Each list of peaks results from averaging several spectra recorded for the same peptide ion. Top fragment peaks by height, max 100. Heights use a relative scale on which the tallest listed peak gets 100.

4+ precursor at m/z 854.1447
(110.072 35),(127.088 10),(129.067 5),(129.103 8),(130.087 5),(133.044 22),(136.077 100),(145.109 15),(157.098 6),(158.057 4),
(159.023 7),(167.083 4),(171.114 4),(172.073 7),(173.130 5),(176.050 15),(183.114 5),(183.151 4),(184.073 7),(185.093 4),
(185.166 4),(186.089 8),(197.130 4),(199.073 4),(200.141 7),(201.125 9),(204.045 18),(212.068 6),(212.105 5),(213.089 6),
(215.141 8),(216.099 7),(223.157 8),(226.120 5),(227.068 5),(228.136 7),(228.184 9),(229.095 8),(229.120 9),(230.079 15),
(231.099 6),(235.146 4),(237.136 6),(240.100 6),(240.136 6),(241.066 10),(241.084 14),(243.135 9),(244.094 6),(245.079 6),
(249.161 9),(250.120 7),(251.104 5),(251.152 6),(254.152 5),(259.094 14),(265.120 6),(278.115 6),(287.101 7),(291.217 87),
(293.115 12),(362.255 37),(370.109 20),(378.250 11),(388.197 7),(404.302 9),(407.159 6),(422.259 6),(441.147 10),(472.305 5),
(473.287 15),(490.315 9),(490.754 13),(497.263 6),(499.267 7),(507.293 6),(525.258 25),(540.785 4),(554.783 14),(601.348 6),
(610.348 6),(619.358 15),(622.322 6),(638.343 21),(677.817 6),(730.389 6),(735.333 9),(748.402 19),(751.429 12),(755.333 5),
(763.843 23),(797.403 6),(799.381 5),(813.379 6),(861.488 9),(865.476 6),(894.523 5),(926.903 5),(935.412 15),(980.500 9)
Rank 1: (+144.10)-NEHLLNDQMDDGVEDYVEEYIEEQAK(+144.10)
Probability: 99%
Molecular formula: C140[13C]6H221N35[15N]2O55S | Calculated mass: 3412.5496 Da | Matched intensity: 67% | Bonds covered: 18 of 25 | Order taken from the database: N1-E2, M9-D10, E14-D15, Y16-Y20
Annotation: 136.08 immonium Y, 291.22 y1, 362.26 y2, 110.07 immonium H, 525.26 b3, 763.84 b12^2+, 638.34 b4, 748.40 y5, 230.08 int ND, 473.29 y3-NH3, 145.11 tag ion, 619.36 y4, 935.41 b15^2+, 554.78 b8^2+, 259.09 int EE, 241.08 int EE-H2O, 490.75 b7^2+, 293.12 int EY, 751.43 b5, 735.33 b11^2+, 980.50 b7, 201.13 int VE-CO, 243.14 int IE, 490.32 y3, 861.49 y6, 229.12 int VE, 129.10 int GV-CO, 223.16 int HL-CO, 215.14 int IE-CO, 216.10 int DQ-CO, 388.20 b2, 228.14 int LN, 200.14 int LN-CO, 677.82 b10^2+, 610.35 a4, 245.08 int ED, 231.10 int EE-CO, 497.26 a3, 730.39 y5-H2O, 251.15 int HL, 601.35 y4-H2O, 244.09 int DQ, 265.12 int EY-CO, 865.48 b6, 813.38 b13^2+, 157.10 int GV, 472.31 y3-H2O, 755.33 b12-NH3^2+, 227.07 int ED-H2O, 926.90 b15-NH3^2+

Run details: The sample was prepared from Plasmodium falciparum. The technique used to fragment the peptides was HCD.